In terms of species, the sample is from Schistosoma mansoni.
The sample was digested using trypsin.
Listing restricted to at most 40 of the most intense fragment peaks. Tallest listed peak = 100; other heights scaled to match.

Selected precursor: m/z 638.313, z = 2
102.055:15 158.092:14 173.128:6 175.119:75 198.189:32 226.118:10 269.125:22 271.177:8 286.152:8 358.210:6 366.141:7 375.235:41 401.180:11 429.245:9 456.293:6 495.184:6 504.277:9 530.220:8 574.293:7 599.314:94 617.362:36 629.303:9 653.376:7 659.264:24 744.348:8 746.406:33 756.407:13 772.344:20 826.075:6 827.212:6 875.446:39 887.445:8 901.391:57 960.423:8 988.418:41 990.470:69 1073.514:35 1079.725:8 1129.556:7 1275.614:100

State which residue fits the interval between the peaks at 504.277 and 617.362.
gap=113.085; residue=leucine or isoleucine (L/I); residue mass=113.084

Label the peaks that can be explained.
1275.614 is p; 175.119 is y1; 990.470 is y8; 901.391 is b7; 988.418 is b8; 375.235 is y3; 875.446 is y7; 617.362 is y5; 746.406 is y6; 659.264 is b5; 269.125 is b2-NH3; 772.344 is b6; 102.055 is a1; 158.092 is y1-NH3; 401.180 is b3; 504.277 is y4; 629.303 is p-H2O²⁺; 960.423 is a8; 530.220 is b4; 744.348 is a6; 286.152 is b2; 271.177 is y2-NH3; 1129.556 is y9-NH3; 358.210 is y3-NH3

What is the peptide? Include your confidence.
ERDEELESLR
Match probability: 0.99

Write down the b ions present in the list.
b2, b3, b4, b5, b6, b7 and b8.